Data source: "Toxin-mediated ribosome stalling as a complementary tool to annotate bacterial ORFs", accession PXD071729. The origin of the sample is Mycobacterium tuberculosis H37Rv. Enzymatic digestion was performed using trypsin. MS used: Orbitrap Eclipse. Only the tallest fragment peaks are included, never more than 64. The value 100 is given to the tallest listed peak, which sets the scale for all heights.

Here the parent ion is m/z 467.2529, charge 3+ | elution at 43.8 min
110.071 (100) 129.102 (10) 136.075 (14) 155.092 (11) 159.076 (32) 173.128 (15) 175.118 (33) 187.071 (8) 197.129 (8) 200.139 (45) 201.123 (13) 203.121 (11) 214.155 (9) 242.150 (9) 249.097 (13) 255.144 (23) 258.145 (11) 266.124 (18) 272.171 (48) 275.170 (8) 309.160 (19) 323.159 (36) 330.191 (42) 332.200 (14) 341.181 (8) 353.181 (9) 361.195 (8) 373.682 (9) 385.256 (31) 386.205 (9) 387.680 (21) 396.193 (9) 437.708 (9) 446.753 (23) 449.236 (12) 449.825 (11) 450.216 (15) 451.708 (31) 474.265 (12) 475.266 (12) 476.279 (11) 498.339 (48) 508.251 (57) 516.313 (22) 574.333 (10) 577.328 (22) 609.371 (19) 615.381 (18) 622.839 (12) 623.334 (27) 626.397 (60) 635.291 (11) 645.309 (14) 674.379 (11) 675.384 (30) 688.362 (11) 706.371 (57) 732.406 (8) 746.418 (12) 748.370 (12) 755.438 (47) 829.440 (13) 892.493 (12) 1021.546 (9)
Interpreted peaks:
Imm-H 110.071
y5 626.397
b4 508.251
y2 272.171
y4 498.339
y6 755.438
b5^2 323.159
y1 175.118
b7^2 451.708
y3 385.256
y10-NH3^2 623.334
y7^2 446.753
y2-NH3 255.144
b6^2 387.680
y5-NH3 609.371
b2 266.124
b5 645.309
b2-NH3 249.097
y7 892.493
y10-H2O^2 622.839
int(QL-CO) 214.155
y8 1021.546
int(QL) 242.150
b3-H2O 361.195
Ranking:
1) HQLEHEQILPR	secure
Chemical formula: C61H98N20O18
Calculated monoisotopic mass: 1398.7368 Da
Mass error: +0.1 ppm
Backbone bonds with an ion: 9 of 10
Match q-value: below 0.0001
Protein's organism: Mycobacterium tuberculosis
Precursor neutral mass: 1398.737 Da